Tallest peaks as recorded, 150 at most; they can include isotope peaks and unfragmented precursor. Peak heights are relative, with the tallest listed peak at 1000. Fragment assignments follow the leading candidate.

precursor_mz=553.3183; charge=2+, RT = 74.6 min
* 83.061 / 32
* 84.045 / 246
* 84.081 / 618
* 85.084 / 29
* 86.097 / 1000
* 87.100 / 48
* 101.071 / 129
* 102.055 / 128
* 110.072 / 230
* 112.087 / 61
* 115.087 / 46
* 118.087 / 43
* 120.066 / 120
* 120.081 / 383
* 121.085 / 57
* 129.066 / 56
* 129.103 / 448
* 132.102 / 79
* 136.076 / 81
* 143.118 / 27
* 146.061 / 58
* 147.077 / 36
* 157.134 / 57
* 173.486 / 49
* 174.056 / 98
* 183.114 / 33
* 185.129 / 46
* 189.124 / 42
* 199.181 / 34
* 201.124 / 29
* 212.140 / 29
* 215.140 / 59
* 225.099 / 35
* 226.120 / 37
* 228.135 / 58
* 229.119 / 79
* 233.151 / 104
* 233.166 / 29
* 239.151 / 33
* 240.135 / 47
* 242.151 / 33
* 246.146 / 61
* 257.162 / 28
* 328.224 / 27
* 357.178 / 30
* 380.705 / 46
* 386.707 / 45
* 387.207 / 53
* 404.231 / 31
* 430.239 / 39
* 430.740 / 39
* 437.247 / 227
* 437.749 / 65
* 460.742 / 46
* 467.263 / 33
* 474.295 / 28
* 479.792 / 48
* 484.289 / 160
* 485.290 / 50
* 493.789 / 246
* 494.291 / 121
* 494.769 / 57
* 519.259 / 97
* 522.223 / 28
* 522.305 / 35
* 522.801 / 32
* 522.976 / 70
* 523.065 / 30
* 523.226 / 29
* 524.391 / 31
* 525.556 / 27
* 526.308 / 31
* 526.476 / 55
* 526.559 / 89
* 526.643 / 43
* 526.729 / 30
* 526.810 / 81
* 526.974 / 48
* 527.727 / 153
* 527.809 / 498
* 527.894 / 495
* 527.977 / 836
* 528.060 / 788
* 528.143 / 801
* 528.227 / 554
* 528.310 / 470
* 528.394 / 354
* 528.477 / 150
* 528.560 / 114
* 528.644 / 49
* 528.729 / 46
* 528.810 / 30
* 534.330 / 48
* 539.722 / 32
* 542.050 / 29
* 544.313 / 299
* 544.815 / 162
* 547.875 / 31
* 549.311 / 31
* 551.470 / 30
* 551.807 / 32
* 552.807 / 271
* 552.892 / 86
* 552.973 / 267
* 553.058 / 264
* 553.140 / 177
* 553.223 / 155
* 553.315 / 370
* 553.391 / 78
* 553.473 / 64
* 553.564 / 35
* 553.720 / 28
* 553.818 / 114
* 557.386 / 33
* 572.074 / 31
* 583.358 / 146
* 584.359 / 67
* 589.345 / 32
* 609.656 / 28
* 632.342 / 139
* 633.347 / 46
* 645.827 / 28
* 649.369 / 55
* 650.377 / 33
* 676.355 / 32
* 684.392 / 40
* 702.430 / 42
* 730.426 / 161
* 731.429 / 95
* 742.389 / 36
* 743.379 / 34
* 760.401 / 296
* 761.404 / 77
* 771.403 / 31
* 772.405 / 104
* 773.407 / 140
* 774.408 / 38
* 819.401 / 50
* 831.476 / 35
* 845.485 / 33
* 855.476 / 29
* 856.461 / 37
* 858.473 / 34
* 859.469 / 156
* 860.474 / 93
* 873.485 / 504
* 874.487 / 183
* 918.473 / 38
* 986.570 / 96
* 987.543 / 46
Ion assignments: y(1)+ (120.066) | y(2)+ (233.151) | y(4)+ (474.295) | b(2)+ (257.162) | b(3)+ (404.231) | b(4)+ (519.259) | b(5)+ (632.342) | b(6)+ (760.401) | b(6)++ (380.705) | b(7)+ (873.485) | b(7)++ (437.247) | b(8)+ (986.570) | b(8)++ (493.789) | y(1)-H2O+ (102.055) | y(2)-H2O+ (215.140) | y(3)-H2O+ (328.224) | y(6)-H2O+ (684.392) | b(2)-H2O+ (239.151) | b(2)-NH3+ (240.135) | b(3)-NH3+ (387.207) | b(6)-H2O+ (742.389) | b(6)-NH3+ (743.379) | b(7)-H2O+ (855.476) | b(7)-NH3+ (856.461) | a(7)+ (845.485) | parent-H2O++ (544.313) | parent++ (553.315) | internal-DIQ (357.178) | immonium Q-NH3 (84.045) | immonium K-NH3 (84.081) | immonium L/I (86.097) | immonium Q (101.071) | immonium F (120.081) | immonium K-NH3 isotope (85.084) | immonium L/I isotope (87.100) | immonium F isotope (121.085) | b(7)++ isotope (437.749) | b(8)++ isotope (494.291) | parent-H2O++ isotope (544.815) | b(5)+ isotope (633.347) | b(6)+ isotope (761.404) | b(7)+ isotope (874.487)
Proposed peptide: KQFDIQLLT
Confidence: very strong
Modifications: none
Theoretical neutral mass: 1104.6179 Da
Precursor mass error: +3.7 ppm
Bonds covered: 7 of 8
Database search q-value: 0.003
Protein match: Glutamate--cysteine ligase regulatory subunit (GCLM, P48507)
Precursor neutral mass: 1104.622 Da

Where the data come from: Sample from Homo sapiens. Conditions of this sample: run type: fraction series; strain: SK-N-MC expressing HLA-A*02:01; material: cells; health: Ewing sarcoma; treatment: interferon gamma; dose: 100 IU/mL; time: 24 h; extract: HLA class I peptides (bb7.2 immunoprecipitation); fraction: 5. Digestion protocol: none (no protease). Instrument: Orbitrap Fusion; fragmentation: HCD.